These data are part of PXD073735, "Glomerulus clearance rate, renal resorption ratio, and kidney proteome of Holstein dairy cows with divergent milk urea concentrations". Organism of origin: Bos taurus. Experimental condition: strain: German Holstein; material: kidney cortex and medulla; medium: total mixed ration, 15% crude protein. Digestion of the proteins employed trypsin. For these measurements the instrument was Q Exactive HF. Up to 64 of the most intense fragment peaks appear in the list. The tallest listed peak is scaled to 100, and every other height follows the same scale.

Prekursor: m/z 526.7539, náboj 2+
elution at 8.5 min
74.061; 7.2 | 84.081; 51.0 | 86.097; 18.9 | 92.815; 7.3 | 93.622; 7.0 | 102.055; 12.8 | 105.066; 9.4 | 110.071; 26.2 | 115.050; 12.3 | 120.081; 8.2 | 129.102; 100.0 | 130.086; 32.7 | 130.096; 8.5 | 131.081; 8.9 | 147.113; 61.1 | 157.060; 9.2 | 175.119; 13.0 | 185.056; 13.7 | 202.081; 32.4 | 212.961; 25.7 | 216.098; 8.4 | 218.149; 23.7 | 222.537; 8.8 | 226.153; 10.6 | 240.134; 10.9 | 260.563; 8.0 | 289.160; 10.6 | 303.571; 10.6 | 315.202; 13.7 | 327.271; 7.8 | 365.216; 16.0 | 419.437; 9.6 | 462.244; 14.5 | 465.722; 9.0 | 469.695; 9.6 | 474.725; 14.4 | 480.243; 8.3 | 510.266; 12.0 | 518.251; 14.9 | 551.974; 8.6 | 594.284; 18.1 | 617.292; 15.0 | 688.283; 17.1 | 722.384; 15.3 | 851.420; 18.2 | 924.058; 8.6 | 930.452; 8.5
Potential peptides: {"SNEKNDFAK": "confident"}
Calculated mass: 1051.4934 Da
Precursor error: -0.2 ppm
Explained intensity: 56%
Protein match: Serine beta-lactamase-like protein LACTB, mitochondrial (LACTB, P83095)
Protein positions: 263-271
Ion assignments: 129.102 y1-H2O | 147.113 y1 | 84.081 imm(K-NH3) | 130.086 y1-NH3 | 202.081 b2 | 218.149 y2 | 851.420 y7 | 594.284 y5 | 688.283 b6 | 365.216 y3 | 722.384 y6 | 474.725 y8-NH3 2+ | 185.056 b2-NH3 | 102.055 imm(E) | 480.243 y4 | 120.081 imm(F)